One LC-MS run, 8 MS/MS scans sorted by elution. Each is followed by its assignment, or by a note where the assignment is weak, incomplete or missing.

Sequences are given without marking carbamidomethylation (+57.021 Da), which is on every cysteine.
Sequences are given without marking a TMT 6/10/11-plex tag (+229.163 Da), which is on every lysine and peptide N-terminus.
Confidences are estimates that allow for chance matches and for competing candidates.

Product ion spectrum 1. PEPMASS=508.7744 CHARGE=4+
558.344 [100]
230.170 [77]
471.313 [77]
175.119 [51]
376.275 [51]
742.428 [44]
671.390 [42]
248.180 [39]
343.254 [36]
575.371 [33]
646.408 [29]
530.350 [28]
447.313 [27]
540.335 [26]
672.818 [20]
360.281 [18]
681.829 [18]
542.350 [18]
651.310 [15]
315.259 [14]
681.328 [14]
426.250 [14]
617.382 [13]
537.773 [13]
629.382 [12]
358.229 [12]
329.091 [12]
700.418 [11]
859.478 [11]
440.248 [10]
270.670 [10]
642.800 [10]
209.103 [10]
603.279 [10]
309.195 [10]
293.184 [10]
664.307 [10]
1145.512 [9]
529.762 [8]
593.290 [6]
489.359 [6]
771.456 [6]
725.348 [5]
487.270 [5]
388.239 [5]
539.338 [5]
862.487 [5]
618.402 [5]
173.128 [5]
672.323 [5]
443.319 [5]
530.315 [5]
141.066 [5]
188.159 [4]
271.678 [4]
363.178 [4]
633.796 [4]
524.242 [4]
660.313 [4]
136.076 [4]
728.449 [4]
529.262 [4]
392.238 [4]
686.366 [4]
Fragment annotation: no assignments
Best hit: unassigned

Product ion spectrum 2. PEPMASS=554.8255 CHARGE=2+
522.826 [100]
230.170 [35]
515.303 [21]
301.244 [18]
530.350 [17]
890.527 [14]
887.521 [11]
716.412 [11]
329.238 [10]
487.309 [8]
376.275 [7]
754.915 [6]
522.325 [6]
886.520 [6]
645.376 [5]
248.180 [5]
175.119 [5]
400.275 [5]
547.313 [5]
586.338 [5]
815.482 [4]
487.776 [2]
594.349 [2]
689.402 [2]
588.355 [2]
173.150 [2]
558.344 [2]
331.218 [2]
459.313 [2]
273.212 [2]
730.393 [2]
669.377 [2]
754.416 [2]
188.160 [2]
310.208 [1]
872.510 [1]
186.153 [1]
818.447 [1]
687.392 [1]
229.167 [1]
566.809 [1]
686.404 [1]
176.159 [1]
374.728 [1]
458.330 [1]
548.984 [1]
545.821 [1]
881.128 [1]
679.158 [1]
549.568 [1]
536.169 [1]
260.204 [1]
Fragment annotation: no assignments
Best hit: no peptide assigned

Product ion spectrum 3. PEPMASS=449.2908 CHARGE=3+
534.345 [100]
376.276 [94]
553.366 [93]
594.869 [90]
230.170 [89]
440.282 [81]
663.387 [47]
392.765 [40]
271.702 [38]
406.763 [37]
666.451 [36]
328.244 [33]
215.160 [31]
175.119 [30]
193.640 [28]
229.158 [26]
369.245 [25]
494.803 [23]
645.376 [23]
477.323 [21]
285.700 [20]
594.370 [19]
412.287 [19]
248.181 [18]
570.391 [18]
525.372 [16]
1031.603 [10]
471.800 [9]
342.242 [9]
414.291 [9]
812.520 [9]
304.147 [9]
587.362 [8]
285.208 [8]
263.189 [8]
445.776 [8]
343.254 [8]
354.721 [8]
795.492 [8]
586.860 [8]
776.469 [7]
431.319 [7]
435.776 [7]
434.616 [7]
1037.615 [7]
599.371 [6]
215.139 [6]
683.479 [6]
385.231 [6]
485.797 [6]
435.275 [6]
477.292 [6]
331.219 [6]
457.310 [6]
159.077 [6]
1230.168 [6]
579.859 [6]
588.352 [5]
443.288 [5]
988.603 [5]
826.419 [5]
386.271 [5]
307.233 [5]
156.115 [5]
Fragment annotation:
m/z 376.276: y1 +K
m/z 477.323: y2 +T
m/z 534.345: y3 +G
m/z 663.387: y4 +E
m/z 776.469: y5 +L
m/z 386.271: b1 +R
m/z 193.640: b1++
m/z 457.310: b2 +A
m/z 229.158: b2++
m/z 570.391: b3 +I
m/z 285.700: b3++
m/z 683.479: b4 +L
m/z 342.242: b4++
m/z 812.520: b5 +E
m/z 406.763: b5++
m/z 435.275: b6++ +G
m/z 485.797: b7++ +T
m/z 645.376: y4-H2O
m/z 440.282: b2-NH3
m/z 553.366: b3-NH3
m/z 666.451: b4-NH3
m/z 795.492: b5-NH3
m/z 443.288: p-H2O+++
m/z 159.077: int(GT)
m/z 230.170: cleaved tag
Best hit: RAILEGTK
Posterior probability: 90%
Monoisotopic mass: 1344.8495 Da; Backbone bonds with an ion: 7 of 7; Residues the ladder does not order: none

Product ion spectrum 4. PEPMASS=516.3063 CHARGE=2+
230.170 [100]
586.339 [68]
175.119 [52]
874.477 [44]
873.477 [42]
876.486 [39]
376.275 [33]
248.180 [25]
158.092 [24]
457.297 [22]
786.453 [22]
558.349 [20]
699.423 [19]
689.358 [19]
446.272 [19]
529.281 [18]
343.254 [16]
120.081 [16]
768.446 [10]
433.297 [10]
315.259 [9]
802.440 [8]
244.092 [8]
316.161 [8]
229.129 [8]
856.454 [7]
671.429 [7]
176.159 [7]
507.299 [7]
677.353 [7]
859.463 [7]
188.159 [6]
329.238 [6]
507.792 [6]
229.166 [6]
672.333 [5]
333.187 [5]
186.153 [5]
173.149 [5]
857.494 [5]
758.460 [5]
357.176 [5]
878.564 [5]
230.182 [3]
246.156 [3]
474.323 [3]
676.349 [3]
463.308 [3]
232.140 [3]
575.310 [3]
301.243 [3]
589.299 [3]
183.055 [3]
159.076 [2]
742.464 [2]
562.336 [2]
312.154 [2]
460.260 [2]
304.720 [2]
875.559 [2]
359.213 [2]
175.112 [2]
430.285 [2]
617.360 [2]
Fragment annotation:
m/z 175.119: y1 +R
m/z 246.156: y2 +A
m/z 333.187: y3 +S
m/z 446.272: y4 +L
m/z 575.310: y5 +E
m/z 689.358: y6 +N
m/z 343.254: b1 +L
m/z 457.297: b2 +N
m/z 586.339: b3 +E
m/z 699.423: b4 +L
m/z 786.453: b5 +S
m/z 857.494: b6 +A
m/z 158.092: y1-NH3
m/z 229.129: y2-NH3
m/z 316.161: y3-NH3
m/z 672.333: y6-NH3
m/z 768.446: b5-H2O
m/z 315.259: a1
m/z 558.349: a3
m/z 671.429: a4
m/z 758.460: a5
m/z 507.299: p-H2O++
m/z 507.792: p-NH3++
m/z 159.076: int(SA)
m/z 244.092: int(NE)
m/z 357.176: int(NEL)
m/z 230.170: cleaved tag
Best hit: LNELSAR
Posterior probability: 85%
Other candidates: LNEISAR (10%)
The I/L forms fit the peaks equally well.
Monoisotopic mass: 1030.5974 Da; Backbone bonds with an ion: 6 of 6; Residues the ladder does not order: none

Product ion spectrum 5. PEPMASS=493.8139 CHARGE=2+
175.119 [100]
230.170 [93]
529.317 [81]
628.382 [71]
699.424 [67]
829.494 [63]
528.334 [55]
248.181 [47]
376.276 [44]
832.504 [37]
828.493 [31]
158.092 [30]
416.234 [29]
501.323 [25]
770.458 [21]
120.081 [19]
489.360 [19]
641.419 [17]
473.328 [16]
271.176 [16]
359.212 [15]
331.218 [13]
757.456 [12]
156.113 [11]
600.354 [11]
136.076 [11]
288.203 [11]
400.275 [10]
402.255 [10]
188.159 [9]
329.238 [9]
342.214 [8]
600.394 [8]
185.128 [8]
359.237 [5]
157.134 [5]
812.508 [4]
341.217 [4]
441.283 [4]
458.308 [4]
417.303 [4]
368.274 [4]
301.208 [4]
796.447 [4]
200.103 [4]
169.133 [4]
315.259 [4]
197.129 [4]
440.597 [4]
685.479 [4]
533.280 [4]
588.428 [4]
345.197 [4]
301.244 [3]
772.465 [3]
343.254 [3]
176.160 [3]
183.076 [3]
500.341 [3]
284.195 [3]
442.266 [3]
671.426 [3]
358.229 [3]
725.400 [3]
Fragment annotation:
m/z 175.119: y1 +R
m/z 288.203: y2 +L
m/z 359.237: y3 +A
m/z 458.308: y4 +V
m/z 359.212: b1 +E
m/z 416.234: b2 +G
m/z 529.317: b3 +I
m/z 628.382: b4 +V
m/z 699.424: b5 +A
m/z 812.508: b6 +L
m/z 158.092: y1-NH3
m/z 271.176: y2-NH3
m/z 342.214: y3-NH3
m/z 441.283: y4-NH3
m/z 331.218: a1
m/z 501.323: a3
m/z 600.394: a4
m/z 671.426: a5
m/z 157.134: int(AL-CO)
m/z 185.128: int(AL)
m/z 284.195: int(IVA)
m/z 341.217: int(GIVA)
m/z 230.170: cleaved tag
Best hit: EGIVALR
Posterior probability: 85%
Monoisotopic mass: 985.6123 Da; Backbone bonds with an ion: 6 of 6; From protein: T-complex protein 1 subunit zeta (CCT6A, P40227); Residues the ladder does not order: none

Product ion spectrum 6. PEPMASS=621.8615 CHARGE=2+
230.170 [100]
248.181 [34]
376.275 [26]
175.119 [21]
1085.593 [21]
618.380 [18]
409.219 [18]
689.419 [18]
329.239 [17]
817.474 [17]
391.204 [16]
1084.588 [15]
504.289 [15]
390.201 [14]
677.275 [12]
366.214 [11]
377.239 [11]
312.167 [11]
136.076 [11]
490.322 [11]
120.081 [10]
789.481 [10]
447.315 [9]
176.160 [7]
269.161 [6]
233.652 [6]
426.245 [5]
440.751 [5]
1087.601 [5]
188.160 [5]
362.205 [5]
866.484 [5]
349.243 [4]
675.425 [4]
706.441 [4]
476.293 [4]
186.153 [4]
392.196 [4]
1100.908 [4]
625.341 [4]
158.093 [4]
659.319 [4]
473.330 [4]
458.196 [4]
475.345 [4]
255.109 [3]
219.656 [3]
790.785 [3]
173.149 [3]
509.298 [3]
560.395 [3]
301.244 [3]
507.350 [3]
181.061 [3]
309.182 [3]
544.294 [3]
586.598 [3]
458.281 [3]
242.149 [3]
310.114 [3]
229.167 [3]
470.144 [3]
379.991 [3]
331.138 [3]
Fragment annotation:
m/z 175.119: y1 +R
m/z 426.245: y4 +PPG
m/z 625.341: y6 +AQ
m/z 866.484: y8 +LQ
m/z 377.239: b1 +F
m/z 490.322: b2 +L
m/z 618.380: b3 +Q
m/z 689.419: b4 +A
m/z 817.474: b5 +Q
m/z 158.093: y1-NH3
m/z 312.167: y3-NH3
m/z 409.219: y4-NH3
m/z 349.243: a1
m/z 789.481: a5
m/z 120.081: Imm-F
m/z 230.170: cleaved tag
Best hit: FLQAQPPGR
Posterior probability: 75%

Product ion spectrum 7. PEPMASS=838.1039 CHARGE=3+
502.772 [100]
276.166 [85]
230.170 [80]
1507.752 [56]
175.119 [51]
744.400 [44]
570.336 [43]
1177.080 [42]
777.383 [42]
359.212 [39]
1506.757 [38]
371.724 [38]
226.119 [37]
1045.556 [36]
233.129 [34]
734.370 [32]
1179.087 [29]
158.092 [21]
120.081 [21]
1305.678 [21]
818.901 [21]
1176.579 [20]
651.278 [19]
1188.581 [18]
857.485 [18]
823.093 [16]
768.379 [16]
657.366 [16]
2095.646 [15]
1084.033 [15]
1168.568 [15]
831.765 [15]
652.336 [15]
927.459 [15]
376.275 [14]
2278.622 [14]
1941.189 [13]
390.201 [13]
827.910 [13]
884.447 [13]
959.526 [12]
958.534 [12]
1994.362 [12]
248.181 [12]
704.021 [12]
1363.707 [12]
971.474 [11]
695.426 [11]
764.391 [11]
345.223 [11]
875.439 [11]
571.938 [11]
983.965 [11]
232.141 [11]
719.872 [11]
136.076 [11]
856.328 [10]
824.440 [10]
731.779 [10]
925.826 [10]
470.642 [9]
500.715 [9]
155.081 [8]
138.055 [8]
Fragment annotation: no assignments
Best hit: unassigned

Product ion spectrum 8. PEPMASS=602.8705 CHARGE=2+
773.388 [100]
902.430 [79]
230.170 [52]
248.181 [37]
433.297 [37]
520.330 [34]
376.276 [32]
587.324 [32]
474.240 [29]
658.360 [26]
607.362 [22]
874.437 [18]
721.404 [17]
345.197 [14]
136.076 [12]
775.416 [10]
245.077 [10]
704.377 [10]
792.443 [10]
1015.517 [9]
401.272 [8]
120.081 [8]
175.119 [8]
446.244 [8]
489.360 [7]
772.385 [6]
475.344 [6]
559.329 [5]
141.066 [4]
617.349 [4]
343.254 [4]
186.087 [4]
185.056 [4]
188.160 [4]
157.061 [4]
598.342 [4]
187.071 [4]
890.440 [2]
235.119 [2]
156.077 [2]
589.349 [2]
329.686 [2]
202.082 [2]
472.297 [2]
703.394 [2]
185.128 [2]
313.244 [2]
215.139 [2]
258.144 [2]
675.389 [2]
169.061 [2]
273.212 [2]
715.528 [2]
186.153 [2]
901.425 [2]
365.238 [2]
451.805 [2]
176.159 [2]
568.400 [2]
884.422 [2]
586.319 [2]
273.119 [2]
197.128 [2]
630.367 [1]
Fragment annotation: no assignments
Best hit: unidentified

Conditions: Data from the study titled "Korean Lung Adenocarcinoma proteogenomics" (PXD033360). The sample was obtained from Homo sapiens. The sample: material: lung tissue; clinical group: never-smoker lung adenocarcinoma without EGFR or ALK alteration; extract: tryptic peptides, high-pH reversed-phase fraction, global proteome; fraction: 16. Enzyme used for proteolysis: trypsin. Instrument = Q Exactive; fragmentation = HCD.